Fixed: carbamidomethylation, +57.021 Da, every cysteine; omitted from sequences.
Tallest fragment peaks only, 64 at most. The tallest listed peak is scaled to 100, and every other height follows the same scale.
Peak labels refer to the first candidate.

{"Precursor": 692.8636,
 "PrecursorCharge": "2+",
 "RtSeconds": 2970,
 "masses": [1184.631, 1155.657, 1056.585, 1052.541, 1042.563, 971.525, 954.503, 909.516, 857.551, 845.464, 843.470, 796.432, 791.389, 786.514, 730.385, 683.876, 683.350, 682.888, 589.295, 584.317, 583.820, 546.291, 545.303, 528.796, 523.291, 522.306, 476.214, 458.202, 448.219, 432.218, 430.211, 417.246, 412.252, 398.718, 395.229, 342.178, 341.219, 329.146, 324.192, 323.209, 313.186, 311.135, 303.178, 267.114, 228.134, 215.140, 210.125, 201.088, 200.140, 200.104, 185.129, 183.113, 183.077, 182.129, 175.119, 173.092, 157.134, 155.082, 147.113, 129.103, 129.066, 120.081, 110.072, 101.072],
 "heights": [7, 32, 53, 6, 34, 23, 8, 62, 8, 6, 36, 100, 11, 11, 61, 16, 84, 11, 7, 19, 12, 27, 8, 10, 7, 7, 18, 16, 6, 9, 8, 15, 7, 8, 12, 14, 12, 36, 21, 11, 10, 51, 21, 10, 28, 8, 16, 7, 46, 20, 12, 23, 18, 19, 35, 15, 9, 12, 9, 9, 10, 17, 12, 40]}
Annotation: [(175.119, "y1"), (417.246, "y3"), (546.291, "y4"), (683.350, "y5"), (342.178, "y5++"), (796.432, "y6"), (398.718, "y6++"), (909.516, "y7"), (1056.585, "y8"), (528.796, "y8++"), (201.088, "b2"), (329.146, "b3"), (476.214, "b4"), (589.295, "b5"), (583.820, "y9-H2O++"), (584.317, "y9-NH3++"), (183.077, "b2-H2O"), (311.135, "b3-H2O"), (458.202, "b4-H2O"), (173.092, "a2"), (448.219, "a4"), (200.104, "internal AQ"), (101.072, "immonium Q"), (110.072, "immonium H"), (120.081, "immonium F")]
Sequences that fit:
1) EAQFIIHEIER - high, 99%
Modified residues: none | Elemental formula: C62H97N17O19 | Protein match: polyribonucleotide nucleotidyltransferase (PNPase, Q5U1D1) | Taxon: Drosophila melanogaster | Precursor neutral mass: 1383.713 Da | Residues the ladder does not order: E1-A2, I9-E10
Probably co-isolated: QVLAQIGQIEQR (2+), giving b2 228.134, y2 303.178, b3 341.219, y3 432.218, y4 545.303, y6 730.385, y7 843.470, y8 971.525, y9 1042.563, y10 1155.657

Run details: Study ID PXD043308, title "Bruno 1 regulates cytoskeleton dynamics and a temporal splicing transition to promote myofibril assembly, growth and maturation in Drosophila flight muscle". The sample material stems from Drosophila melanogaster. Sample conditions: material: flight muscle. Cleavage enzyme: trypsin. Mass spectrometer: Q Exactive HF. Fragmentation method: HCD.